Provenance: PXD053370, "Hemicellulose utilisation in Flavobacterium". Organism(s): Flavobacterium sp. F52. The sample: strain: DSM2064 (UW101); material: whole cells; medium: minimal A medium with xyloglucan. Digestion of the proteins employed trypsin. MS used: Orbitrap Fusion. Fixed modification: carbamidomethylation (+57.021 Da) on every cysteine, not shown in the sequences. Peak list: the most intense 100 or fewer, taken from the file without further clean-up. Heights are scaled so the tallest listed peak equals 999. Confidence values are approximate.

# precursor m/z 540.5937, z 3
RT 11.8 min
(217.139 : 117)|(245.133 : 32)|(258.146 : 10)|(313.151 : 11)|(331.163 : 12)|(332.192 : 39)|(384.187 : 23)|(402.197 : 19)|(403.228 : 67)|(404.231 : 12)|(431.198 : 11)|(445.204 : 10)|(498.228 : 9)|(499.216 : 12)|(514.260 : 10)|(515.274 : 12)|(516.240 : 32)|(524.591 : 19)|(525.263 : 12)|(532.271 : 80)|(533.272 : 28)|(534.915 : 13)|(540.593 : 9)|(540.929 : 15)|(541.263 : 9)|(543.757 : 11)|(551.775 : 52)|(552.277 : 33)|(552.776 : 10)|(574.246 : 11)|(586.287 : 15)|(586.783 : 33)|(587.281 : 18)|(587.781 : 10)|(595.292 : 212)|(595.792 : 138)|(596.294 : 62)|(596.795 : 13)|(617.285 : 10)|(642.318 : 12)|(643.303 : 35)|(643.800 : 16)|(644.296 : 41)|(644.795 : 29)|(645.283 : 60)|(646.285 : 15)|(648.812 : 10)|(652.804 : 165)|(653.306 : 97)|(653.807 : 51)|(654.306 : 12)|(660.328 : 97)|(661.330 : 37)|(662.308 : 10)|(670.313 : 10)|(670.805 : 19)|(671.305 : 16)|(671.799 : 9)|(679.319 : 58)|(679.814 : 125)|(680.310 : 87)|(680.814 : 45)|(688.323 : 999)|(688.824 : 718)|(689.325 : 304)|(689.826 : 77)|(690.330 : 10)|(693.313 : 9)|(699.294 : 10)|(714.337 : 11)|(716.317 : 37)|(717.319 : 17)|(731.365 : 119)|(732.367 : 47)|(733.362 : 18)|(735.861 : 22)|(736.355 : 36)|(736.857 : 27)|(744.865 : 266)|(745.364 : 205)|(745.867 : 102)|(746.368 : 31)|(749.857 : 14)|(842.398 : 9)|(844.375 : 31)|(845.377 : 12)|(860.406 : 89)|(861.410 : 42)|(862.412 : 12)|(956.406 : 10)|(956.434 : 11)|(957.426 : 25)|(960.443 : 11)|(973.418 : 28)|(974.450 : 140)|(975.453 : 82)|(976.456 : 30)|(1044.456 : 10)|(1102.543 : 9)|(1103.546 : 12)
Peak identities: 245.133 -> b2, 258.146 -> y2-NH3, 313.151 -> internal DSK-H2O, 331.163 -> internal DSK, 332.192 -> y3, 402.197 -> internal ADSK, 403.228 -> y4, 404.231 -> y4 13C, 431.198 -> b4, 445.204 -> b8^2, 514.260 -> y5-H2O, 532.271 -> y5, 533.272 -> y5 13C, 534.915 -> p-NH3^3, 540.593 -> p^3, 540.929 -> p^3 13C, 541.263 -> p^3 13C2, 551.775 -> y10^2, 552.277 -> y10^2 13C, 552.776 -> y10^2 13C2, 586.287 -> y11-H2O^2, 586.783 -> y11-NH3^2, 587.281 -> y11-NH3^2 13C, 587.781 -> y11-NH3^2 13C2, 595.292 -> y11^2, 595.792 -> y11^2 13C, 596.294 -> y11^2 13C2, 596.795 -> y11^2 13C3, 642.318 -> y6-H2O, 643.303 -> y6-NH3, 644.296 -> y12-NH3^2, 644.795 -> y12-NH3^2 13C, 652.804 -> y12^2, 653.306 -> y12^2 13C, 653.807 -> y12^2 13C2, 654.306 -> y12^2 13C3, 660.328 -> y6, 661.330 -> y6 13C, 679.319 -> y13-H2O^2, 679.814 -> y13-NH3^2, 680.310 -> y13-NH3^2 13C, 680.814 -> y13-NH3^2 13C2, 688.323 -> y13^2, 688.824 -> y13^2 13C, 689.325 -> y13^2 13C2, 689.826 -> y13^2 13C3, 714.337 -> y7-NH3, 731.365 -> y7, 732.367 -> y7 13C, 735.861 -> y14-H2O^2, 736.355 -> y14-NH3^2, 736.857 -> y14-NH3^2 13C, 744.865 -> y14^2, 745.364 -> y14^2 13C, 745.867 -> y14^2 13C2, 746.368 -> y14^2 13C3, 842.398 -> y8-H2O, 860.406 -> y8, 861.410 -> y8 13C, 862.412 -> y8 13C2, 956.434 -> y9-H2O, 957.426 -> y9-NH3, 960.443 -> b9, 974.450 -> y9, 975.453 -> y9 13C, 976.456 -> y9 13C2, 1102.543 -> y10, 1103.546 -> y10 13C
Likeliest peptide: MIADSKNEAQEAGQK
Reliability: 99%
Mods: none
Elemental formula: C65H110N20O26S
Theoretical neutral mass: 1618.7621 Da
Precursor error: -1.7 ppm
Intensity explained: 89%
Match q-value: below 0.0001
Source protein: ATP synthase subunit b (atpF, A0A444W1Z7)
Protein positions: 92-106
Order not fixed by the main ion series: G13-K15